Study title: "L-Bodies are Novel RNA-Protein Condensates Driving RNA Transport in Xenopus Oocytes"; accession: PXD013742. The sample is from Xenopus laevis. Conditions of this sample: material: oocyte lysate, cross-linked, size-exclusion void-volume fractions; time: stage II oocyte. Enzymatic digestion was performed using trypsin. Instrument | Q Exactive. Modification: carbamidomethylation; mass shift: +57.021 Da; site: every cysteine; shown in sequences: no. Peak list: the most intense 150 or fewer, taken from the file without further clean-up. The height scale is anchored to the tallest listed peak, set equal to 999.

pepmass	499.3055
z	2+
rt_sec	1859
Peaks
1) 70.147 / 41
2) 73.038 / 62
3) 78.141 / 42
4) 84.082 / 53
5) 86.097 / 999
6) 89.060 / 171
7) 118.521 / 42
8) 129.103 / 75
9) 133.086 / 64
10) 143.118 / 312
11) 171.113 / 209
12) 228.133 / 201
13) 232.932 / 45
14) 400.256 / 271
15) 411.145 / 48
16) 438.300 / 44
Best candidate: IGGIGTVPVGK
Posterior probability: 90%
Molecular formula: C45H80N12O13
Monoisotopic mass: 996.5968 Da
Share of listed intensity explained: 79%
Cleavages seen: 3 of 10
Observed mass: 996.596 Da
Annotated peaks: 86.097 = Imm-L/I; 143.118 = a2; 400.256 = y4; 171.113 = b2; 228.133 = b3; 129.103 = y1-H2O; 84.082 = Imm-K-NH3